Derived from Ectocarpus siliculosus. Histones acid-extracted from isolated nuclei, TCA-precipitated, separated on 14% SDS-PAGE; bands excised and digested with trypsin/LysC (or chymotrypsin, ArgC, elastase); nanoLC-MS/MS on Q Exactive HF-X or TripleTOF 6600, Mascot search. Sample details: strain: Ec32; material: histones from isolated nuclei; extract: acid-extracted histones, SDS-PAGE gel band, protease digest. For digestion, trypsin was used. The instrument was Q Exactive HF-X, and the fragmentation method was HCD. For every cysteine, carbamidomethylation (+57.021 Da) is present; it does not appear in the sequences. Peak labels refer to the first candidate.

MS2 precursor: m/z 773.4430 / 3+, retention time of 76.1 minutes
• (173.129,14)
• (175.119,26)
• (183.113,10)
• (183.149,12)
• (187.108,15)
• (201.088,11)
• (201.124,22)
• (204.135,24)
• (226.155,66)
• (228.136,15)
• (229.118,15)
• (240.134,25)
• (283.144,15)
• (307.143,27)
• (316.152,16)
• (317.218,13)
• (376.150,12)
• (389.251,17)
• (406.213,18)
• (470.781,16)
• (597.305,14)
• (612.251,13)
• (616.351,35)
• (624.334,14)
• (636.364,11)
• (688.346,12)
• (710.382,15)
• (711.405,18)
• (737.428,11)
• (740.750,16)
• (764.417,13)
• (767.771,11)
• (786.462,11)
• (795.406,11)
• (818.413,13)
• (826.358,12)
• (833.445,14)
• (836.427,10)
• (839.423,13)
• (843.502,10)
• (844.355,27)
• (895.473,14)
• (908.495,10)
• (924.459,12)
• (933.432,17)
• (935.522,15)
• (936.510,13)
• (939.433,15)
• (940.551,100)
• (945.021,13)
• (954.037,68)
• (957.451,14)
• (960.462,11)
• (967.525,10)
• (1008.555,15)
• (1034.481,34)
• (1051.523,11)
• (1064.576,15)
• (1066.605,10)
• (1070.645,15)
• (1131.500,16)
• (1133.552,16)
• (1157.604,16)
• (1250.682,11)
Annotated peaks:
- b2, 187.108
- y2, 204.135
- int. GGL, 228.136
- y3, 317.218
- y10++, 470.781
- int. PWEAL, 597.305
- parent-NH3+++, 767.771
- y8, 786.462
- y9, 843.502
- b8, 895.473
- b18-NH3++, 936.510
- y10, 940.551
- b18++, 945.021
- y18++, 954.037
- b9, 1008.555
- y20++, 1066.605
- b11, 1250.682
Plausible peptides:
#1 VSPKPWEALLEKPGGGLEILGK [near certain, 99%]
Monoisotopic mass: 2317.3046 Da | Explained intensity: 32% | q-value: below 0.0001 | From protein: Immunophilin (Esi_0355_0021, D7FZ58) | Residues: 255-276 | Observed mass: 2317.307 Da